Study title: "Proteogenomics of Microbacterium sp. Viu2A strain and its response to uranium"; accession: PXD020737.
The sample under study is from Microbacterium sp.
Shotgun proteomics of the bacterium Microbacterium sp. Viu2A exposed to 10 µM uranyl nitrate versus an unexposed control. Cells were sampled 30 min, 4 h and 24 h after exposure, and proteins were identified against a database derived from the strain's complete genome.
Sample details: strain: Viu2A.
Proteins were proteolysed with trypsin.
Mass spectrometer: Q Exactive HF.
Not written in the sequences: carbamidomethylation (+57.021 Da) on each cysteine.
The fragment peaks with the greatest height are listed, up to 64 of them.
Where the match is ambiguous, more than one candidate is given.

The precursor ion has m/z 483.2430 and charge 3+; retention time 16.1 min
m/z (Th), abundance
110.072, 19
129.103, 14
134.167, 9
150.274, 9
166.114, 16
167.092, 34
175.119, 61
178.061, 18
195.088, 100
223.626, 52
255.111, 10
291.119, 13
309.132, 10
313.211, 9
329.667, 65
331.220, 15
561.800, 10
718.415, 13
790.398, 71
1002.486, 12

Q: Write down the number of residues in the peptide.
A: 12 residues in total.

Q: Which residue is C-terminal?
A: It is arginine (R).

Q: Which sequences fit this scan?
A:
- GHNPLRDPDDRR - 99%

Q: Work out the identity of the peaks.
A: immonium H 110.072, y2++ 166.114, a2 167.092, y1 175.119, b2 195.088, y3++ 223.626, b3-H2O 291.119, b3 309.132, y2-H2O 313.211, y5++ 329.667, y2 331.220, b7 790.398, b9 1002.486

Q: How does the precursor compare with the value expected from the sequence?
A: Theoretical m/z = 483.2432, thus error = -0.3 ppm.

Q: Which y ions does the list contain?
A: y1, y2, y3 and y5.

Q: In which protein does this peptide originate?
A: Glucose-6-phosphate dehydrogenase (zwf, A0ACD4BAP3, Microbacterium maritypicum), residues 8 to 19.

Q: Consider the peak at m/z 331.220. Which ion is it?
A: m/z 331.220, ion y2, the last 2 residues (RR), charge 1+.